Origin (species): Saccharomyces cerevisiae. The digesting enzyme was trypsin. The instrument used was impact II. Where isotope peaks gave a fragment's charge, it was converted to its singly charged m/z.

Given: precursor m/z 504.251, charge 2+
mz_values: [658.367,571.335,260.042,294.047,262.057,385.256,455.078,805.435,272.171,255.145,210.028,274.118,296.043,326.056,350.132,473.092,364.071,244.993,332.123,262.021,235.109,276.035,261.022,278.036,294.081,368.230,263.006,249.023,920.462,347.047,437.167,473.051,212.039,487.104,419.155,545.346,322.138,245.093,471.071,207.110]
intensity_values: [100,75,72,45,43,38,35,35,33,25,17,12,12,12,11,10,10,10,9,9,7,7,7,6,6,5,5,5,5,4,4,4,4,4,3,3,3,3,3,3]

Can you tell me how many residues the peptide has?
8 residues in total.

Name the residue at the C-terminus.
Arginine [R].

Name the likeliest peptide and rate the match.
SDFSWLPR, confident

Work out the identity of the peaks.
658.367 y5
571.335 y4
385.256 y3
805.435 y6
272.171 y2
255.145 y2-NH3
274.118 internal-SW
350.132 b3
332.123 b3-H2O
235.109 internal-FS
368.230 y3-NH3
920.462 y7
437.167 b4
419.155 b4-H2O
322.138 a3

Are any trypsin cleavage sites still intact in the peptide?
No missed cleavages.

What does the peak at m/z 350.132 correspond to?
Peak m/z 350.132 -> b3: the first 3 residues (SDF), charge 1+.

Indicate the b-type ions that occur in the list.
b3 and b4.

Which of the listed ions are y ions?
y2, y3, y4, y5, y6 and y7.